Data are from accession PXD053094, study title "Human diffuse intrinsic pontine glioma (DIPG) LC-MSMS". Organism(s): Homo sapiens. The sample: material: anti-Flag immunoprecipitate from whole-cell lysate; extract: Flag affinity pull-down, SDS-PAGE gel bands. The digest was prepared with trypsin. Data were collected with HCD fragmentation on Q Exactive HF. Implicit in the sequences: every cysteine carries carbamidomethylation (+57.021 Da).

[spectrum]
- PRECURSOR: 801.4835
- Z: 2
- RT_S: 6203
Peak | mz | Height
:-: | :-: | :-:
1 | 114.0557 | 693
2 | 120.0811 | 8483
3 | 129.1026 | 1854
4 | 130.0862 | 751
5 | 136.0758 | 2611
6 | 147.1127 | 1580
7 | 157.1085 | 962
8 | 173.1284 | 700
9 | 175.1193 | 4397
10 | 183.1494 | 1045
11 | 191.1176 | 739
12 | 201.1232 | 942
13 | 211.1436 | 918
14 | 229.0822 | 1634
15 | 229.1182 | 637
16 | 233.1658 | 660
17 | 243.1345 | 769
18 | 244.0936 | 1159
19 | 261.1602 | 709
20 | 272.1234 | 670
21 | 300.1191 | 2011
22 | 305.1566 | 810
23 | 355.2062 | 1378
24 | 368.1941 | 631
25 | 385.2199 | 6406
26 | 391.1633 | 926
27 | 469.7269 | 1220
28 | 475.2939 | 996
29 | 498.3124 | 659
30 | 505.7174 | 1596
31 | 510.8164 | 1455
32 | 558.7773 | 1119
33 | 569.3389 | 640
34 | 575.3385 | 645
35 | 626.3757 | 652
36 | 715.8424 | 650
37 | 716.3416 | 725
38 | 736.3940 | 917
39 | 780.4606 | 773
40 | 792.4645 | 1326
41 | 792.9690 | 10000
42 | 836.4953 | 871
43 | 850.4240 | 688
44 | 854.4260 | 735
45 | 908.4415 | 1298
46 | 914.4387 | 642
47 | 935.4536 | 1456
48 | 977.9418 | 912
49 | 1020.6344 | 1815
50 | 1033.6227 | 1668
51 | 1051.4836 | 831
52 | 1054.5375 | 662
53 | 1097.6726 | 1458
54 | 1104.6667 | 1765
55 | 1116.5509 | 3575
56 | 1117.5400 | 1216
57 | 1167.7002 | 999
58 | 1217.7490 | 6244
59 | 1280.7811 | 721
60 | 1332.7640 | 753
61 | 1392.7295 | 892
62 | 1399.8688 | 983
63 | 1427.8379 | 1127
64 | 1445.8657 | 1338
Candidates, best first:
1. RLDLAGPLLAFLFR (high, 99%)
Modifications: none; Theoretical neutral mass: 1600.9453 Da; Bond coverage: 11 of 13; Protein's organism: Homo sapiens; Measured neutral mass: 1600.952 Da
Peak identities: 120.0811 [Imm-F] | 157.1085 [y_1-H2O] | 175.1193 [y_1] | 183.1494 [int PL-CO] | 201.1232 [int LD-CO] | 211.1436 [int PL] | 229.1182 [int LD] | 233.1658 [int FL-CO] | 261.1602 [int FL] | 305.1566 [y_2-NH3] | 368.1941 [b_3-NH3] | 385.2199 [b_3] | 475.2939 [b_9^2] | 498.3124 [b_4] | 510.8164 [b_10^2] | 569.3389 [b_5] | 575.3385 [b_11-H2O^2] | 792.4645 [p-H2O^2] | 792.9690 [p-NH3^2] | 836.4953 [b_8] | 1020.6344 [b_10] | 1033.6227 [y_9] | 1104.6667 [y_10] | 1167.7002 [b_11] | 1217.7490 [y_11] | 1280.7811 [b_12] | 1332.7640 [y_12] | 1427.8379 [b_13] | 1445.8657 [y_13]